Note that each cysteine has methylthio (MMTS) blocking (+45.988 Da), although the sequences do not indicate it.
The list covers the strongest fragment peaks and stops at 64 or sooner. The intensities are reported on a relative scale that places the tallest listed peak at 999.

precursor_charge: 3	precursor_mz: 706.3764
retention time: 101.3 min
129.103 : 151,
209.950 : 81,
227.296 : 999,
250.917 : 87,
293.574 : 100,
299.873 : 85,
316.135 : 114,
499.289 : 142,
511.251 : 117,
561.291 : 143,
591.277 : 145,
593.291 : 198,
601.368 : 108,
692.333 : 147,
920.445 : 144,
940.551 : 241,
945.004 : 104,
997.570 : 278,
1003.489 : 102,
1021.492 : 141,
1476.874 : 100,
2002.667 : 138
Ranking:
#1 KLCAVMLDTVGPELQVINK (confidence 90%)
Modified residues: only the fixed ones
Molecular formula: C92H161N23O27S3
Theoretical neutral mass: 2116.1094 Da
Precursor mass error: -1.0 ppm
Bonds covered: 7 of 18
Neutral mass: 2116.107 Da
Residues the ladder does not order: K1-V5, L7-D8, P12-L14, Q15-K19
Identified fragments: {"129.103": "y1-H2O", "499.289": "y9²⁺", "511.251": "b9²⁺", "561.291": "b5", "601.368": "y5", "692.333": "b6", "920.445": "b8", "940.551": "y8", "997.570": "y9", "1003.489": "b9-H2O", "1021.492": "b9"}

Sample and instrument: Organism of origin: Arabidopsis thaliana. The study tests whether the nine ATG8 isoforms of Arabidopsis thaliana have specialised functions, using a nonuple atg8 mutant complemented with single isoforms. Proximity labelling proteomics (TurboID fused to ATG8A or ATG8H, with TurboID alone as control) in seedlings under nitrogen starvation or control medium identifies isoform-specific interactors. Conditions of this sample: strain: Col-0; material: seedlings, 7-day-old; extract: streptavidin pull-down of biotinylated proteins, on-bead trypsin digest. The sample was digested using trypsin. Fragment spectra were generated by HCD and measured on Orbitrap Exploris 480.